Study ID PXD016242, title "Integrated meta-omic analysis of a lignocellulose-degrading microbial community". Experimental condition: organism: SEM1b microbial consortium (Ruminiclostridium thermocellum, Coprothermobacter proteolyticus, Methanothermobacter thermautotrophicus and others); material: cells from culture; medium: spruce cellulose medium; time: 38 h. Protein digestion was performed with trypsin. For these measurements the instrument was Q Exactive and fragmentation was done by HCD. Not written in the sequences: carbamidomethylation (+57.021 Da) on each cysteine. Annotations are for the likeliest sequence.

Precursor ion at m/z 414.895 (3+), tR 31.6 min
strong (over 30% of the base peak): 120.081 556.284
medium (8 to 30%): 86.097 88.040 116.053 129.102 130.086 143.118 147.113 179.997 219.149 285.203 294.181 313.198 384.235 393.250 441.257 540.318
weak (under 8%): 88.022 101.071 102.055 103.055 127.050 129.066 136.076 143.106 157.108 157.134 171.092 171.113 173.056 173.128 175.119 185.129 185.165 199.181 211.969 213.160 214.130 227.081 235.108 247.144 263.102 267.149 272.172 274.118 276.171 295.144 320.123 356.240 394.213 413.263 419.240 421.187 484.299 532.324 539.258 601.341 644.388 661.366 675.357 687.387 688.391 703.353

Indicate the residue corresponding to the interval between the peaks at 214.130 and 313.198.
They sit 99.068 apart, and that matches valine (V) (residue mass 99.068).

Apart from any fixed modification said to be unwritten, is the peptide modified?
Modifications to report: none.

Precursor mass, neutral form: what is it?
Result 1241.663 Da; calc: (m/z − 1.00728) × 3.

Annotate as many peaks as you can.
147.113 [y1+ +K] | 294.181 [y2+ +F] | 393.250 [y3+ +V] | 540.318 [y4+ +F] | 687.387 [y5+ +F] | 214.130 [b2+ +RG] | 313.198 [b3+ +V] | 384.235 [b4+ +A] | 441.257 [b5+ +G] | 556.284 [b6+ +D] | 703.353 [b7+ +F] | 129.102 [y1-H2O+] | 130.086 [y1-NH3+] | 276.171 [y2-H2O+] | 539.258 [b6-NH3+] | 285.203 [a3+] | 356.240 [a4+] | 413.263 [a5+] | 675.357 [a7+] | 101.071 [AG-CO internal] | 129.066 [AG internal] | 143.118 [VA-CO internal] | 171.113 [VA internal] | 173.056 [GD internal] | 219.149 [FV-CO internal] | 235.108 [DF-CO internal] | 247.144 [FV internal] | 263.102 [DF internal] | 267.149 [FF-CO internal] | 295.144 [FF internal] | 320.123 [GDF internal] | 394.213 [FFV internal] | 88.040 [imm. D] | 120.081 [imm. F]

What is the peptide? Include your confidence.
1. RGVAGDFFVFK (secure, 99%)